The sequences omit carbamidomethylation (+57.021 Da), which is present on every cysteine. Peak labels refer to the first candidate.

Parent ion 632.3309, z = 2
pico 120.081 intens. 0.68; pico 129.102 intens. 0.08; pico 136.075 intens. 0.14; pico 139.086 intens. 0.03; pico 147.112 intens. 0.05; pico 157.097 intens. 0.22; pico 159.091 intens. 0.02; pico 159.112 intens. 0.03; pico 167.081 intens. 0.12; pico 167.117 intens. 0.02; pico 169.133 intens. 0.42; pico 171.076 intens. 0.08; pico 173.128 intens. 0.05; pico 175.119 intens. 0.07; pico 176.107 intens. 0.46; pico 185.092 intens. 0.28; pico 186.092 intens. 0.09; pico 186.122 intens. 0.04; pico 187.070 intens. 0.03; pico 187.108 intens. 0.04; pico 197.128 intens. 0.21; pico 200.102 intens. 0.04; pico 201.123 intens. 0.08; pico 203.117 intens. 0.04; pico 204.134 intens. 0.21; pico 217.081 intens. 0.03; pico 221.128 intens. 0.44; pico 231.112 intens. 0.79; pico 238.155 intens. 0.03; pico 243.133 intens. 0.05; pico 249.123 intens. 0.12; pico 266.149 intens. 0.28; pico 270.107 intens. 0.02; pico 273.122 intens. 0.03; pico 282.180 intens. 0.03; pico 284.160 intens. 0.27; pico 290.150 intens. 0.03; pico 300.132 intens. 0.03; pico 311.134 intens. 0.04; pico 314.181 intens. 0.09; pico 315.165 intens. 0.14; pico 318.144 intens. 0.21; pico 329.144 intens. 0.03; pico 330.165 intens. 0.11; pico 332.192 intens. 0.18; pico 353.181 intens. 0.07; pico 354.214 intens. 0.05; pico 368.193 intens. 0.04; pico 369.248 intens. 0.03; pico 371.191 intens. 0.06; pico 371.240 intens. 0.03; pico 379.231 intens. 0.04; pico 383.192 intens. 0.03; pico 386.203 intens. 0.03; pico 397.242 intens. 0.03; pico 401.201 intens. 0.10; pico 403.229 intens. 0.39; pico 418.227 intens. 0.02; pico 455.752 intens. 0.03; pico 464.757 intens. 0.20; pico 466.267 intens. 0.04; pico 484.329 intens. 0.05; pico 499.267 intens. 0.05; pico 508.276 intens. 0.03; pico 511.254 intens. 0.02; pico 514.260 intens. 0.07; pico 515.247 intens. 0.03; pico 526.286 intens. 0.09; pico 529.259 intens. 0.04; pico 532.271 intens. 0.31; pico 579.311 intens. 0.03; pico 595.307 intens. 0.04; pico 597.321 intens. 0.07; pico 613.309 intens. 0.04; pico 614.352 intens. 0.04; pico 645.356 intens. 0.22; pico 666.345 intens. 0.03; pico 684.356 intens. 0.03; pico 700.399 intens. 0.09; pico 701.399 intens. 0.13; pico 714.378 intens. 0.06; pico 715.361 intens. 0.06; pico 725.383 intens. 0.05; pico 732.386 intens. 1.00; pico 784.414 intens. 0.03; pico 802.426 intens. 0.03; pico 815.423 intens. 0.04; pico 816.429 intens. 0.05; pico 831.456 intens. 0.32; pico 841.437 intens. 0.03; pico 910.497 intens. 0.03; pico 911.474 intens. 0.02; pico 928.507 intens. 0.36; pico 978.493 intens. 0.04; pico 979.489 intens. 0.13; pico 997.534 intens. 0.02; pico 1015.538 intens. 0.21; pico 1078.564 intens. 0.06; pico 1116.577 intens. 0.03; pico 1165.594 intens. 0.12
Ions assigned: y1 +K = 147.112 | y2 +G = 204.134 | y3 +Q = 332.192 | y4 +A = 403.229 | y6 +LE = 645.356 | y8 +VS = 831.456 | y9 +P = 928.507 | y9++ = 464.757 | y10 +S = 1015.538 | y10++ = 508.276 | y11 +T = 1116.577 | b2 +FT = 249.123 | b5 +SPV = 532.271 | b7 +SL = 732.386 | y1-H2O = 129.102 | y2-H2O = 186.122 | y2-NH3 = 187.108 | y3-H2O = 314.181 | y3-NH3 = 315.165 | y4-NH3 = 386.203 | y5-NH3 = 515.247 | y7-NH3 = 715.361 | y9-H2O = 910.497 | y9-NH3 = 911.474 | y9-H2O++ = 455.752 | y10-H2O = 997.534 | y10-H2O++ = 499.267 | b2-H2O = 231.112 | b3-H2O = 318.144 | b5-H2O = 514.260 | b7-H2O = 714.378 | a2 = 221.128 | internal-SP-CO = 157.097 | internal-SP-H2O = 167.081 | internal-PV-CO = 169.133 | internal-SL-CO = 173.128 | internal-SP = 185.092 | internal-PV = 197.128 | internal-AQ = 200.102 | internal-SL = 201.123 | internal-LE = 243.133 | internal-SPV-H2O = 266.149 | internal-SPV = 284.160 | internal-EAQ-H2O = 311.134 | internal-EAQ = 329.144 | internal-SLE = 330.165 | internal-SPVS = 371.191 | internal-PVSL = 397.242 | internal-SLEA = 401.201 | internal-PVSLE = 526.286 | internal-PVSLEA = 597.321 | immonium F = 120.081
Best hit: FTSPVSLEAQGK (confident)
Mods: none
Molecular formula: C56H90N14O19
Error: -2.7 ppm
Explained intensity: 77%
Backbone bonds with an ion: 11 of 11
Neutral mass: 1262.647 Da
Stretches of unproven order: none

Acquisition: The experiment used HCD for fragmentation. These are synthetic peptides, not a digest.